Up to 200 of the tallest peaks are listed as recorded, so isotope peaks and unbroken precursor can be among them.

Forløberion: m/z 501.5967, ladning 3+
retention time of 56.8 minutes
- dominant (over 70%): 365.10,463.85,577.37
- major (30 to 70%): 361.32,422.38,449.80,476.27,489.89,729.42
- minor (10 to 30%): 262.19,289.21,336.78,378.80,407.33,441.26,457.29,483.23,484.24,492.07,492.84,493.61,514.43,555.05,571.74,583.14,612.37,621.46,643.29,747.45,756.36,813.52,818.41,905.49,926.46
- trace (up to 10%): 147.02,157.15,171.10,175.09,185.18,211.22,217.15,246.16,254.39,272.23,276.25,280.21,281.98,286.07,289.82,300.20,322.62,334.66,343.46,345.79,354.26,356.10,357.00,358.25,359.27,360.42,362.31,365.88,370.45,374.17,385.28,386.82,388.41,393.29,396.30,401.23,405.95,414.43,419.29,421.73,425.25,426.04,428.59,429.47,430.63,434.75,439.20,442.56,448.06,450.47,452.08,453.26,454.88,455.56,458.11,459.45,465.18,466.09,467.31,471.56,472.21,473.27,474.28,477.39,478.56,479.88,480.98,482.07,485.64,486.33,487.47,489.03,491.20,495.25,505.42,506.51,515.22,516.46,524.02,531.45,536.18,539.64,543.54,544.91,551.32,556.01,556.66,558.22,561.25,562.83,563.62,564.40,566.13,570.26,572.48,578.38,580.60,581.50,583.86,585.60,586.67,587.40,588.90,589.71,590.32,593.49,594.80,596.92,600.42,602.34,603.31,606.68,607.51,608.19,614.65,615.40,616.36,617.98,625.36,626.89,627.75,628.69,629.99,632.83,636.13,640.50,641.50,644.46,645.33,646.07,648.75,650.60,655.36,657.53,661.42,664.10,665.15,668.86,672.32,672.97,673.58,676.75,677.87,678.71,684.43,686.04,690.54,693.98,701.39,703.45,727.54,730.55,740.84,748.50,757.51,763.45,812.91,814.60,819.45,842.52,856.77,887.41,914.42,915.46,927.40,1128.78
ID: YGHVWLGLTDVSR
Est. probability: 99%
PTMs: none | Calculated mass: 1501.7678 Da | Mass error: +0.3 ppm | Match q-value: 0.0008
Peak assignments:
175.09 y1
262.19 y2
289.21 y5++
336.78 y6-H2O++
358.25 b3
361.32 y3
362.31 y3 iso1
378.80 b6++
407.33 b7++
421.73 y8-H2O++
457.29 b4
458.11 b4 iso1
463.85 b8++
476.27 y4
477.39 y4 iso1
514.43 b9++
562.83 b10-H2O++
571.74 b10++
577.37 y5
578.38 y5 iso1
612.37 b11-H2O++
621.46 b11++
643.29 b5
644.46 b5 iso1
747.45 y7
748.50 y7 iso1
756.36 b6
757.51 b6 iso1
813.52 b7
814.60 b7 iso1
926.46 b8
927.40 b8 iso1

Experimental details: Source species: Magallana gigas. Recorded for this sample: material: gill mitochondria. Proteins were cut into peptides with trypsin. Fragmentation was carried out by CID. Expect fragment mass errors of up to 0.5 m/z.